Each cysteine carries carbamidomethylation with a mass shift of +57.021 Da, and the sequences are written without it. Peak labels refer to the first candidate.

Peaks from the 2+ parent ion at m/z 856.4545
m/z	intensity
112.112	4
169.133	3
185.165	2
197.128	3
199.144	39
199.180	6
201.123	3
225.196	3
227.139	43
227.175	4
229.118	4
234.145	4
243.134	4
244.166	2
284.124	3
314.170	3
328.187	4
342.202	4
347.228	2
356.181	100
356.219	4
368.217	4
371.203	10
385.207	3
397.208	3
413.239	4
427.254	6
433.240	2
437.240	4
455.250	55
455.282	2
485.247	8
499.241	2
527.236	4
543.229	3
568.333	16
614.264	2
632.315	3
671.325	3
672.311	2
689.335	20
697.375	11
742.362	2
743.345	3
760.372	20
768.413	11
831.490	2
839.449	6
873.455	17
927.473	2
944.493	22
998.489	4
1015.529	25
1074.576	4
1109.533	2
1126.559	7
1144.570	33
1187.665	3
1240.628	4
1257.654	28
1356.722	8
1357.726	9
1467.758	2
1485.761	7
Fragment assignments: 199.144 a2, 201.123 internal-EV-CO, 227.139 b2, 229.118 internal-EV, 234.145 y2, 243.134 internal-LE, 314.170 internal-IEA, 328.187 a3, 342.202 internal-LEV, 356.181 b3, 371.203 y3, 385.207 internal-IEAA, 413.239 internal-VIEA, 427.254 a4, 455.250 b4, 485.247 y4, 568.333 b5, 632.315 y5, 671.325 y6-H2O, 672.311 y6-NH3, 689.335 y6, 697.375 b6, 742.362 y7-H2O, 743.345 y7-NH3, 760.372 y7, 768.413 b7, 839.449 b8, 873.455 y8, 927.473 y9-NH3, 944.493 y9, 1015.529 y10, 1126.559 y11-H2O, 1144.570 y11, 1240.628 y12-NH3, 1257.654 y12, 1356.722 y13, 1357.726 y13 isotope, 1467.758 y14-H2O, 1485.761 y14
Assignment: (+26.02)-SLEVIEAALAGFNHSK [90%]
Intensity explained: 88% | Bond coverage: 13 of 15 | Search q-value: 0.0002 | Protein match: Small ribosomal subunit protein uS4 (rpsD, A0A0H5BM77)

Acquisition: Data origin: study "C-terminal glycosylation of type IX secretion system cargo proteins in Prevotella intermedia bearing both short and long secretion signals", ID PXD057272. Organism: Prevotella intermedia ATCC 25611 = DSM 20706. Experimental condition: strain: ATCC 25611; medium: brain-heart infusion and tryptic soy broth with hemin, vitamin K and cysteine; time: 24 h growth. Peptides were generated by digestion with trypsin. Instrument = Orbitrap Fusion Lumos.